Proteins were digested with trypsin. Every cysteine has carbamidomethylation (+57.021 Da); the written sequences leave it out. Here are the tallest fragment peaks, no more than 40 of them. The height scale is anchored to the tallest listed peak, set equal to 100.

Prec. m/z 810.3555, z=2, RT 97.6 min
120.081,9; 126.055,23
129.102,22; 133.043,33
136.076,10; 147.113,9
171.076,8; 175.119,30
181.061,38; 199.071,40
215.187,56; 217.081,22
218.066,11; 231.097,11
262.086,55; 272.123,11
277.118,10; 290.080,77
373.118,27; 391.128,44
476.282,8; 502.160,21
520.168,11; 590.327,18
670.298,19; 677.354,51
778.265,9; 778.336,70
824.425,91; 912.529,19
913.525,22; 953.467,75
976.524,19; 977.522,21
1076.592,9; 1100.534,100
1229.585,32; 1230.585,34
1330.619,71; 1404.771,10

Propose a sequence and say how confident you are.
CETEFEFSNTVTR
Confidence: 0.99

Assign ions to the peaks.
immonium F at 120.081; a1 at 133.043; y1 at 175.119; internal ET at 231.097; a2 at 262.086; internal EF at 277.118; b2 at 290.080; b3-H2O at 373.118; b3 at 391.128; y4 at 476.282; b4-H2O at 502.160; b4 at 520.168; y5 at 590.327; y6 at 677.354; b6-H2O at 778.265; y7 at 824.425; y8 at 953.467; y9 at 1100.534; y10 at 1229.585; y10 iso1 at 1230.585; y11 at 1330.619

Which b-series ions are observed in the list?
b2, b3 and b4.